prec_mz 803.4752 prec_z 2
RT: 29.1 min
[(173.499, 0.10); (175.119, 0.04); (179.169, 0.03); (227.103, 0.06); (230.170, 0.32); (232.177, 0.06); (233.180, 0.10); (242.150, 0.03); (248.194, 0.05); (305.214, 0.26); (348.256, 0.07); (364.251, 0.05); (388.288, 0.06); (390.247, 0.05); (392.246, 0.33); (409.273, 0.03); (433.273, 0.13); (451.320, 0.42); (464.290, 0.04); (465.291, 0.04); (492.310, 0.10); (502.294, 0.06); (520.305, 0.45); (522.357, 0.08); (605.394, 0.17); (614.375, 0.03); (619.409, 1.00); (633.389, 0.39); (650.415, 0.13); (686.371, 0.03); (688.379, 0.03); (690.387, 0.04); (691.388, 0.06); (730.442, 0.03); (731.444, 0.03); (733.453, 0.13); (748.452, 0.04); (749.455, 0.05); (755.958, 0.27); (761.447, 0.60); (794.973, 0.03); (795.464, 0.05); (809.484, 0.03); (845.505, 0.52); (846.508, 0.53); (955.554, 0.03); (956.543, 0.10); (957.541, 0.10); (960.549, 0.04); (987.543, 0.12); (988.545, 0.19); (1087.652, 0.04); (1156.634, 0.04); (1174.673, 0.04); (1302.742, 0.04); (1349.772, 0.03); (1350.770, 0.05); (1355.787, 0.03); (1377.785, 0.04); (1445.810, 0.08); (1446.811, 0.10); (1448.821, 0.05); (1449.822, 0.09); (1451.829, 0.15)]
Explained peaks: 451.320 (y1+ +K[TMTpro]) | 522.357 (y2+ +A) | 619.409 (y3+ +P) | 748.452 (y4+ +E) | 845.505 (y5+ +P) | 392.246 (b1+ +[TMTpro]-S) | 520.305 (b2+ +Q) | 633.389 (b3+ +L) | 761.447 (b4+ +Q) | 987.543 (b6+ +PE) | 730.442 (y4-H2O+) | 955.554 (y6-H2O+) | 956.543 (y6-NH3+) | 502.294 (b2-H2O+) | 364.251 (a1+) | 492.310 (a2+) | 605.394 (a3+) | 733.453 (a4+) | 227.103 (internal-PE) | 242.150 (internal-QL) | 305.214 (cleaved tag) | 846.508 (y5+ isotope) | 957.541 (y6-NH3+ isotope)
Best hit: [TMTpro]-SQLQPEPAK[TMTpro]
P(correct): 99%
Modifications: a TMTpro tag on the N-terminus and a TMTpro tag on K9
Backbone bonds with an ion: 8 of 8
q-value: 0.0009
Precursor neutral mass: 1604.936 Da

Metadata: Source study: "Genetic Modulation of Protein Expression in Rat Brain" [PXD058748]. The sample is from Rattus norvegicus. Experimental condition: material: whole brain. Enzyme used for proteolysis: trypsin. Peptides were fragmented with HCD and the spectra were recorded on Orbitrap Fusion.